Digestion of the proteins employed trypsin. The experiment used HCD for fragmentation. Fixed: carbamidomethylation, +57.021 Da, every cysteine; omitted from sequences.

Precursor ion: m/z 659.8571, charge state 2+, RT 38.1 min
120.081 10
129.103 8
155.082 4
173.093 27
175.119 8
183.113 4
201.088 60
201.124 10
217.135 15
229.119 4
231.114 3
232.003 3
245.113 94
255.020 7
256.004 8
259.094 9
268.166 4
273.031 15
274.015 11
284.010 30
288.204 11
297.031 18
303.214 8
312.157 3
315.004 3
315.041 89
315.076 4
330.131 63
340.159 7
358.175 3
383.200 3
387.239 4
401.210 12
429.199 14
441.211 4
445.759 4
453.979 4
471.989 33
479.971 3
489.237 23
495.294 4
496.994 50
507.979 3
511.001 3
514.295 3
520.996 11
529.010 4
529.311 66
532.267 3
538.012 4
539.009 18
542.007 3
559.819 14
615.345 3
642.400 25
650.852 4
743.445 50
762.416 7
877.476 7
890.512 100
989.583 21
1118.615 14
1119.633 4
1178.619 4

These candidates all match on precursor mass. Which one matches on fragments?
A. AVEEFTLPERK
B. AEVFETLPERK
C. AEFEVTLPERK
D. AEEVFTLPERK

D, which is AEEVFTLPERK.

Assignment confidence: 0.99
Peak annotations:
* 303.214 = y2 +RK
* 529.311 = y4 +PE
* 642.400 = y5 +L
* 743.445 = y6 +T
* 890.512 = y7 +F
* 445.759 = y7²⁺
* 989.583 = y8 +V
* 495.294 = y8²⁺
* 1118.615 = y9 +E
* 559.819 = y9²⁺
* 201.088 = b2 +AE
* 330.131 = b3 +E
* 429.199 = b4 +V
* 129.103 = y1-H2O
* 173.093 = a2
* 650.852 = precursor-H2O²⁺
* 201.124 = EV-CO internal
* 229.119 = EV internal
* 259.094 = EE internal
* 120.081 = imm(F)